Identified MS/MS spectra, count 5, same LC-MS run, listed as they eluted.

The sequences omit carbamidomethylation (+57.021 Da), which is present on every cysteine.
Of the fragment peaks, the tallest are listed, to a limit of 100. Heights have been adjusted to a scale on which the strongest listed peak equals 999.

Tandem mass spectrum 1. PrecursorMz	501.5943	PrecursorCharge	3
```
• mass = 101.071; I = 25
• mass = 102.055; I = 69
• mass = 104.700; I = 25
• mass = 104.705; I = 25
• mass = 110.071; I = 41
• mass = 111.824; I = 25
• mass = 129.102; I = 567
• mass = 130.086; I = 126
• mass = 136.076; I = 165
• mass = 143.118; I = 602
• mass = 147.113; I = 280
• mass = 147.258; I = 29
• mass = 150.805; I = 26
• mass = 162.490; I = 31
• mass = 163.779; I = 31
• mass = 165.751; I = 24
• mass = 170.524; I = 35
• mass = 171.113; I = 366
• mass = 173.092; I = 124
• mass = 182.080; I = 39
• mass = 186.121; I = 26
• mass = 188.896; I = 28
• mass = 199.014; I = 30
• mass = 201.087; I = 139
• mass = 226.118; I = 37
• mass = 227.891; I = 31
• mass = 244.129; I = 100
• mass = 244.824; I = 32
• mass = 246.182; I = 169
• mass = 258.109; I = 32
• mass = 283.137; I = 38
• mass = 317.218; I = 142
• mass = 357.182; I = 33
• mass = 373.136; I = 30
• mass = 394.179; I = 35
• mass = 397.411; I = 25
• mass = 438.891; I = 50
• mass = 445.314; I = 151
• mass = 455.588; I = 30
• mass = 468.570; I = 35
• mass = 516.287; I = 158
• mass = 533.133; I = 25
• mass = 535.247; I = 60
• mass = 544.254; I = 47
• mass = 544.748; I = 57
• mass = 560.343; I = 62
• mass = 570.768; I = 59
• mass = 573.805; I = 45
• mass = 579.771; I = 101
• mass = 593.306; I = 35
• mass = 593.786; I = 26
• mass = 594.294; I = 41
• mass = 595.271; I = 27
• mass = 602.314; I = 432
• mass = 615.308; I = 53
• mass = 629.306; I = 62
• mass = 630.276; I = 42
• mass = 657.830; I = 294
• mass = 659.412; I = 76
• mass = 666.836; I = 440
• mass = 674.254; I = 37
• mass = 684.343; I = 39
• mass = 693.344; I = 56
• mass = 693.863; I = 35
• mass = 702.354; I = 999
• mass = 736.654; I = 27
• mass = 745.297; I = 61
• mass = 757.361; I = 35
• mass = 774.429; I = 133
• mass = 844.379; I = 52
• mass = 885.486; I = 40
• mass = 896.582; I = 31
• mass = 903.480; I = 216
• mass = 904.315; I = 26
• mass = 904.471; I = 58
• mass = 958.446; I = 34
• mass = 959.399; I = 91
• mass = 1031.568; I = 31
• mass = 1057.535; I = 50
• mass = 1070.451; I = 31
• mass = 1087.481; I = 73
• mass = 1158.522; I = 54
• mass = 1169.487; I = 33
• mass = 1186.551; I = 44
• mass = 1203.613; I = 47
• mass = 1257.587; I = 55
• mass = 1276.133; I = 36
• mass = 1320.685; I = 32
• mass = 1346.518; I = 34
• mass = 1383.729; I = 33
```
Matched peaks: y1 +K (147.113), y2 +V (246.182), y3 +A (317.218), y4 +K (445.314), y5 +D (560.343), y6 +V (659.412), y7 +D (774.429), y8 +E (903.480), y9 +K (1031.568), y9++ (516.287), y10++ +D (573.805), y11 +G (1203.613), y11++ (602.314), y12++ +E (666.836), y13++ +A (702.354), y13+++ (468.570), b2 +VA (171.113), b4 +EG (357.182), b8 (844.379), b11 +VDK (1186.551), b11++ (593.786), b12 +A (1257.587), b12++ (629.306), y1-H2O (129.102), y1-NH3 (130.086), y11-H2O++ (593.306), y12-H2O++ (657.830), y13-H2O++ (693.344), a2 (143.118), internal AE-CO (173.092), internal AE (201.087), internal DK (244.129), internal AEG (258.109), internal AEGD (373.136), Imm-E (102.055)
Interpretation: VAEGDKEDVDKAVK [near certain]

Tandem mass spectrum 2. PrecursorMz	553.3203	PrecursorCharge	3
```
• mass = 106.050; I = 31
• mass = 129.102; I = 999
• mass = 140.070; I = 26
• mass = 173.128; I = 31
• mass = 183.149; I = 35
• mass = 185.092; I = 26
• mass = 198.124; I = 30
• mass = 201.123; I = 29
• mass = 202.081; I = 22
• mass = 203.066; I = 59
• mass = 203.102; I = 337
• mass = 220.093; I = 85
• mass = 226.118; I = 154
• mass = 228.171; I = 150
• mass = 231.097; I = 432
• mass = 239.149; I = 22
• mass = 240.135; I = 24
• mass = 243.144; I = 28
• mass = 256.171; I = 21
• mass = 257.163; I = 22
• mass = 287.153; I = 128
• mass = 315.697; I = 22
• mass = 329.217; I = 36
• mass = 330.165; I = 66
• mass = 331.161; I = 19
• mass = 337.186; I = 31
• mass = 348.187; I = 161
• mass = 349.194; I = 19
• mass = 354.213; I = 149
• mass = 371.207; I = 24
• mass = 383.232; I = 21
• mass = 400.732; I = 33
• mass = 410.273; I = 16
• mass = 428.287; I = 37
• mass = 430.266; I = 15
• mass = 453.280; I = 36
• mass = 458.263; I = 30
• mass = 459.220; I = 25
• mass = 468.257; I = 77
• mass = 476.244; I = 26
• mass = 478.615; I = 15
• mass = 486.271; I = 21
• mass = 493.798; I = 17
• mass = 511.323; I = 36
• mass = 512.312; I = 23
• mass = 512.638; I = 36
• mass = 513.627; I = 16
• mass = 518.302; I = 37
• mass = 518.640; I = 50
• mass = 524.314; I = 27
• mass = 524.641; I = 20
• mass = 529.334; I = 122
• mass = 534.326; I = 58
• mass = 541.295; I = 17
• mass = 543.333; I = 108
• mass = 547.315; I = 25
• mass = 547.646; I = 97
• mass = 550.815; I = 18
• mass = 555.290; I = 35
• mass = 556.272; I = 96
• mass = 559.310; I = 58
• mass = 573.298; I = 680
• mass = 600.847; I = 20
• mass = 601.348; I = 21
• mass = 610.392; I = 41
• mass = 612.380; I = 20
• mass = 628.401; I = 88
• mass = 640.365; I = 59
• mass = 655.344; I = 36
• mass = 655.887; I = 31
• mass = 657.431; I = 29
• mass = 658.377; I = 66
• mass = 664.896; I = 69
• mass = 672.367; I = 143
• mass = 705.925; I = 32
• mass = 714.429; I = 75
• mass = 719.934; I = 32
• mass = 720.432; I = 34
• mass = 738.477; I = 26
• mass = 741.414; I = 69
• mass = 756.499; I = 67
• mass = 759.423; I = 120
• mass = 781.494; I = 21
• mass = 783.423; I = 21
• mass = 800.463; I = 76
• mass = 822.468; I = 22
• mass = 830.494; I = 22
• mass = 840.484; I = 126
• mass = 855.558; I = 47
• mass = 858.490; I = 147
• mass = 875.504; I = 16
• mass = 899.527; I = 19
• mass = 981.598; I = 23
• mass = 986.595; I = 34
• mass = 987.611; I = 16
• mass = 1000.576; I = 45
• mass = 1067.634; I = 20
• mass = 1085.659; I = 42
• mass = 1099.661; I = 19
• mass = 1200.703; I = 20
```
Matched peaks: y1 +S (106.050), y2 +N (220.093), y3 +K (348.187), y4 +Q (476.244), y5 +P (573.298), y5++ (287.153), y6 +V (672.367), y7 +K (800.463), y7++ (400.732), y8 +V (899.527), y9 +T (1000.576), y10 +V (1099.661), y11 +T (1200.703), y11++ (600.847), y12++ +K (664.896), y13++ +V (714.429), b2 +TE (231.097), b3 +V (330.165), b4 +K (458.263), b5 +T (559.310), b6 +V (658.377), b7 +T (759.423), b8 +V (858.490), b9 +K (986.595), b9++ (493.798), b10 +V (1085.659), b10++ (543.333), b12++ +PQ (655.887), b13++ +K (719.934), y2-H2O (202.081), y2-NH3 (203.066), y3-NH3 (331.161), y4-NH3 (459.220), y5-H2O (555.290), y5-NH3 (556.272), y6-NH3 (655.344), y7-NH3 (783.423), y13-NH3++ (705.925), b5-H2O (541.295), b6-H2O (640.365), b7-H2O (741.414), b7-H2O++ (371.207), b8-H2O (840.484), b10-H2O (1067.634), b10-H2O++ (534.326), a2 (203.102), a4 (430.266), a8 (830.494), precursor-H2O+++ (547.315), precursor-NH3+++ (547.646), internal TV-CO (173.128), internal PQ-CO (198.124), internal TV (201.123), internal PQ (226.118), internal VK (228.171), internal KN (243.144), internal QK (257.163), internal VKT (329.217), internal PQK (354.213), internal VKTV (428.287), internal KVPQ (453.280), internal PQKN (468.257), y11++ M+1 (601.348), b13++ M+1 (720.432)
Interpretation: TEVKTVTVKVPQKNS [near certain]

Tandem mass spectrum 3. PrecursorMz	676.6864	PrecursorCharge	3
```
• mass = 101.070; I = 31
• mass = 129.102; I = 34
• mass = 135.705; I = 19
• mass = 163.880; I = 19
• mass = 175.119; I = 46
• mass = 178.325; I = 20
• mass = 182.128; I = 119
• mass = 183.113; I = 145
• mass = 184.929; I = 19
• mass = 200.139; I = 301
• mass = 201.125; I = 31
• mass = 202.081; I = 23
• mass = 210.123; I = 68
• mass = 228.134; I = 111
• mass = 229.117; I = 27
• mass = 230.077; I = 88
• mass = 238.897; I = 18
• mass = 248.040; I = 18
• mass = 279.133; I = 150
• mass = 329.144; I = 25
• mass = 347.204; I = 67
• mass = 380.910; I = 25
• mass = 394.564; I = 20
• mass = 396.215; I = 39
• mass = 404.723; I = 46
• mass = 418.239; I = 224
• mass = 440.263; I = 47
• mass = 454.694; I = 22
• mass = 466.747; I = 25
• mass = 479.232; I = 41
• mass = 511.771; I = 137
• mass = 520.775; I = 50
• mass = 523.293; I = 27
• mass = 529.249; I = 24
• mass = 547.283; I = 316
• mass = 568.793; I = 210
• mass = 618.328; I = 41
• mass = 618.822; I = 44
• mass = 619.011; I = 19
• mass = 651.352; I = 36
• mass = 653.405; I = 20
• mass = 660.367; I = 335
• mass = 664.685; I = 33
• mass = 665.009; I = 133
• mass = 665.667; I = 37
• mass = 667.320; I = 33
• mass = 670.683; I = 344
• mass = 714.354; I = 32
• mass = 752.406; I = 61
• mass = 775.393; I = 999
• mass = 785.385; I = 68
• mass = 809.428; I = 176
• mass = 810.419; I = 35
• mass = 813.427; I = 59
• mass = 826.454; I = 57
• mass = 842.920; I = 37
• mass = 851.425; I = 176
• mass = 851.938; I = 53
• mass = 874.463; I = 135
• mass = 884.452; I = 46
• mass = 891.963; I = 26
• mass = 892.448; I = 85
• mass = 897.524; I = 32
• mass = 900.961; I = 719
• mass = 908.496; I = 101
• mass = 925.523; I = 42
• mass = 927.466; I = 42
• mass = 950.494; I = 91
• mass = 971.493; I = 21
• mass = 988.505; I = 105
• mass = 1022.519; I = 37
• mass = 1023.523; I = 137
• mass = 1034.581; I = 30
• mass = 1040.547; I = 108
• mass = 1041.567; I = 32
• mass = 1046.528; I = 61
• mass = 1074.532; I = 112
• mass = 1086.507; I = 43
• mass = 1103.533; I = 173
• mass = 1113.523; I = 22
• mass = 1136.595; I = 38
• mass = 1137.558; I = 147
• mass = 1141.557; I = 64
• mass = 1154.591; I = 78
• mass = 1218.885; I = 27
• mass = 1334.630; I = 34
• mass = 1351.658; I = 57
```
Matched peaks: y1 +R (175.119), y3 +AT (347.204), y4 +A (418.239), y5 +E (547.283), y6 +L (660.367), y7 +D (775.393), y8 +V (874.463), y9 +N (988.505), y10 +D (1103.533), y17++ (851.425), y18++ +V (900.961), y19++ +V (950.494), b2 +QV (228.134), b9 (826.454), b10 +V (925.523), b11 +D (1040.547), b11++ (520.775), b12 +N (1154.591), b19++ (927.466), y10-NH3 (1086.507), y17-NH3++ (842.920), y18-H2O++ (891.963), y18-NH3++ (892.448), b2-H2O (210.123), b5-NH3 (523.293), b7-NH3 (651.352), b8-NH3 (752.406), b9-NH3 (809.428), b9-H2O++ (404.723), b10-NH3 (908.496), b11-NH3 (1023.523), b11-H2O++ (511.771), b12-NH3 (1137.558), b12-H2O++ (568.793), b13-H2O++ (618.328), b13-NH3++ (618.822), b14-NH3 (1351.658), a1 (101.070), a2 (200.139), a10 (897.524), precursor-H2O+++ (670.683), internal DL-CO (201.125), internal DN-CO (202.081), internal DL (229.117), internal DN (230.077), internal VDN (329.144)
Interpretation: QVVGRAGTGVDNVDLEAATR [near certain]

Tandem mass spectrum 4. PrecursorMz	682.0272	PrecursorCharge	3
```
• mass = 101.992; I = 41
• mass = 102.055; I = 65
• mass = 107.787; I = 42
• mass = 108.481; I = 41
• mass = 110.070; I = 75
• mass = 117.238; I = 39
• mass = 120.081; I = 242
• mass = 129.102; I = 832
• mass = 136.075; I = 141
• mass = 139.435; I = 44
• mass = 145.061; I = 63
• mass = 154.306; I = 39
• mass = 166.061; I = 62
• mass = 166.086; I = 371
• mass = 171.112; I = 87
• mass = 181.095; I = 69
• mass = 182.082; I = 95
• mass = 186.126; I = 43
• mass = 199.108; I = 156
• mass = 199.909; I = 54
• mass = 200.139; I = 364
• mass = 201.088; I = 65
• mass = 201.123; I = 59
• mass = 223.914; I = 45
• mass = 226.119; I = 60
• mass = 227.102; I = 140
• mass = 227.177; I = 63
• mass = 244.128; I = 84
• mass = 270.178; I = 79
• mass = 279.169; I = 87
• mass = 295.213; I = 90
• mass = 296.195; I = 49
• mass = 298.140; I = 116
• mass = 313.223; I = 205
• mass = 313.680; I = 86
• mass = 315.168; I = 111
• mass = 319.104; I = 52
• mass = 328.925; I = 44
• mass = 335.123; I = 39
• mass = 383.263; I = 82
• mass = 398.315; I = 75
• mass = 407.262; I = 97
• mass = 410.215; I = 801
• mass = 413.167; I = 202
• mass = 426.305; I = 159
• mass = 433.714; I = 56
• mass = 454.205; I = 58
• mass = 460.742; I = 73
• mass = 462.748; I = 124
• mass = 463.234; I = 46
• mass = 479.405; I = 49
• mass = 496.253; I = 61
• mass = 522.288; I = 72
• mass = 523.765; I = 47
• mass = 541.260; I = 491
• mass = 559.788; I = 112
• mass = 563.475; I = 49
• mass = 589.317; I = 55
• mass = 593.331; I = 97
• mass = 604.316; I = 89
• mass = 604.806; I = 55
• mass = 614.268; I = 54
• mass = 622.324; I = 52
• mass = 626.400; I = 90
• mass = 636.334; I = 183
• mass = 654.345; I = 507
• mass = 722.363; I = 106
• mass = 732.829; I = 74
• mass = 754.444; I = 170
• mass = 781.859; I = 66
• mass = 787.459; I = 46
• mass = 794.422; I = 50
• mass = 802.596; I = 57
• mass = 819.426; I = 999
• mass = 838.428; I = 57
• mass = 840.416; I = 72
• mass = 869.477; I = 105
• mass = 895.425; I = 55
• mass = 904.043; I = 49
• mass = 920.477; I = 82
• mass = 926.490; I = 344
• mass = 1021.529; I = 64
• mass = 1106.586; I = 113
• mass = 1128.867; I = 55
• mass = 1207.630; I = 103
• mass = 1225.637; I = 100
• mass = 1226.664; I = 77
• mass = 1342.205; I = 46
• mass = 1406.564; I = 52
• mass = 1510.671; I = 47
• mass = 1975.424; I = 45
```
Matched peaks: y1 +F (166.086), y2 +I (279.169), y3 +K (407.262), y4 +D (522.288), y5 +A (593.331), y6 +E (722.363), y7 +P (819.426), y7++ (410.215), y8 +T (920.477), y8++ (460.742), y9 +T (1021.529), y10++ +P (559.788), b2 +AK (200.139), b3 +I (313.223), b4 +I (426.305), b8 (754.444), b9 +N(deam) (869.477), b10 +G (926.490), b13 +PTT (1225.637), b3-H2O (295.213), b3-NH3 (296.195), b12-H2O (1106.586), b13-H2O (1207.630), b13-H2O++ (604.316), b13-NH3++ (604.806), a4 (398.315), internal PT-CO (171.112), internal PT-H2O (181.095), internal PT (199.108), internal AE (201.088), internal PE (227.102), internal II (227.177), internal DK (244.128), internal PEA (298.140), internal ADK (315.168), internal PEAD (413.167), internal PEADK (541.260), internal PEADKI (654.345), Imm-E (102.055), Imm-F (120.081)
Interpretation: AKIIAEGAN(deam)GPTTPEADKIF [near certain]

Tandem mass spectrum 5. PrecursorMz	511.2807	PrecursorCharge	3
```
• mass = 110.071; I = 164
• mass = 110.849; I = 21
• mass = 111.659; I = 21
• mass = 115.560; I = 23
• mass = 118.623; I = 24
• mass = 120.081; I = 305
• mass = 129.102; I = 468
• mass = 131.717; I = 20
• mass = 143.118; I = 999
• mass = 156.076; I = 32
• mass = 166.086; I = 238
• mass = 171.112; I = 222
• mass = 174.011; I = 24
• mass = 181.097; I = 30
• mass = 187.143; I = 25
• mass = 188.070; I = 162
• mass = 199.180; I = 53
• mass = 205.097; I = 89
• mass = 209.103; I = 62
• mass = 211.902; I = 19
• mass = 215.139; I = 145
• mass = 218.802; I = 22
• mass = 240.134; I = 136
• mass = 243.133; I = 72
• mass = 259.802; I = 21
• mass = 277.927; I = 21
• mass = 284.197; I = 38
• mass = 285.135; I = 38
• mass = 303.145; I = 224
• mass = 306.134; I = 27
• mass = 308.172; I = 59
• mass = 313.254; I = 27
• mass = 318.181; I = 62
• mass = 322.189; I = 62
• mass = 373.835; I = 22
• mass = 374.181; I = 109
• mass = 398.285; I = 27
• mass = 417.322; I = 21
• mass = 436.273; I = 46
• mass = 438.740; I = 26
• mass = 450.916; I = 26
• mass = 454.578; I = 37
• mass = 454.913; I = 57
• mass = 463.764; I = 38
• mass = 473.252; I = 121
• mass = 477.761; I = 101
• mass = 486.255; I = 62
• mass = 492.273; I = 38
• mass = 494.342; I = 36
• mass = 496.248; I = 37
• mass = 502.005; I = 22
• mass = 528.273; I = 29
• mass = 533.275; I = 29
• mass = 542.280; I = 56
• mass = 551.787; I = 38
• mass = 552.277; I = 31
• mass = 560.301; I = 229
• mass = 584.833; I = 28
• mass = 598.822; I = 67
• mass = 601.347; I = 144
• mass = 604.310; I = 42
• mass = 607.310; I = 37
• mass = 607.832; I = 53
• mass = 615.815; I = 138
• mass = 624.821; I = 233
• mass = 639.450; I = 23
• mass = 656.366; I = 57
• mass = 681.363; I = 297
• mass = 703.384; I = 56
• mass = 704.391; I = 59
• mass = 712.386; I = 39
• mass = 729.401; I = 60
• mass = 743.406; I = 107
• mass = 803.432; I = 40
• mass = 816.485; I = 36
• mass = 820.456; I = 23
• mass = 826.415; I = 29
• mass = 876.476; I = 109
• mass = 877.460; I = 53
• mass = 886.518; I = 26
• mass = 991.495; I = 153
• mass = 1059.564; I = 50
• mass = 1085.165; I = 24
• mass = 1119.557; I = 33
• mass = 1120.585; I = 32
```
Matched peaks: y1 +F (166.086), y2 +H (303.145), y3 +A (374.181), y4 +V (473.252), y5 +K (601.347), y6 +Q (729.401), y7 +F (876.476), y7++ (438.740), y8 +D (991.495), y8++ (496.248), y9++ +K (560.301), y10++ +E (624.821), y11++ +L (681.363), y11+++ (454.578), y12+++ +L (492.273), b2 +GL (171.112), b3 +L (284.197), b6 +EKD (656.366), b7 +F (803.432), b9 +QK (1059.564), y2-H2O (285.135), y6-NH3 (712.386), y9-NH3++ (551.787), y10-H2O++ (615.815), a2 (143.118), internal AH (209.103), internal LE-CO (215.139), internal LE (243.133), internal VAH (308.172), internal LEKD (486.255), Imm-H (110.071), Imm-F (120.081), y11+++ M+1 (454.913)
Interpretation: GLLEKDFQKVAHF [near certain]

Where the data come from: The sample analysed here came from Homo sapiens. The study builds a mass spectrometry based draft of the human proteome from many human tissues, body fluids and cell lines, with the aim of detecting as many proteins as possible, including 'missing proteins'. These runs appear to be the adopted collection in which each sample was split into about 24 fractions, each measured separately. How were the ions fragmented? By HCD.